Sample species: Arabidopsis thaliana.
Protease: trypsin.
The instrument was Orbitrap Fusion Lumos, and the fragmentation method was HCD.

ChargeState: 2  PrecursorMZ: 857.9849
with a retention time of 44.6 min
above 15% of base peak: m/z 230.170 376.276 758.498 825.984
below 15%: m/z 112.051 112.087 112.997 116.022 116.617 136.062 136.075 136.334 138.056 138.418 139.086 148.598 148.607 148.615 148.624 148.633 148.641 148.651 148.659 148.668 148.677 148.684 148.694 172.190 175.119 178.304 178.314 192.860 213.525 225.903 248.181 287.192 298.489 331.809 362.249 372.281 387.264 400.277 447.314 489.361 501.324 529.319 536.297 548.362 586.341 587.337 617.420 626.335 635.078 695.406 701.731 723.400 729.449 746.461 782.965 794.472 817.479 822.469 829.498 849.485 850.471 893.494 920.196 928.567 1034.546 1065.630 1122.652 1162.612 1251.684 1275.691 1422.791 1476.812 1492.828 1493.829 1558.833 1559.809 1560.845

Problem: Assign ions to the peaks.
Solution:
- 825.98: p-CH4SO++
- 230.17: whole tag
- 376.28: y1
- 723.40: b5
- 829.50: y5-CH4SO
- 822.47: b6
- 794.47: a6
- 529.32: b3
- 695.41: a5
- 1122.65: y8-CH4SO
- 400.28: b2
- 928.57: y6-CH4SO
- 586.34: b4
- 501.32: a3
- 617.42: y3
- 1275.69: b10-CH4SO
- 372.28: a2
- 893.49: y5
- 1162.61: b9-CH4SO
- 746.46: y4
- 287.19: b1
- 1034.55: b8-CH4SO
- 489.36: y2
- 1065.63: y7-CH4SO
- 1251.68: y9-CH4SO

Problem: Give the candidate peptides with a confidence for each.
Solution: (tmt)-GLEGHVM(ox)EQLK(tmt)
Estimated confidence: confident, 99%
Other candidates: -

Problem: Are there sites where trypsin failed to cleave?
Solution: No, none.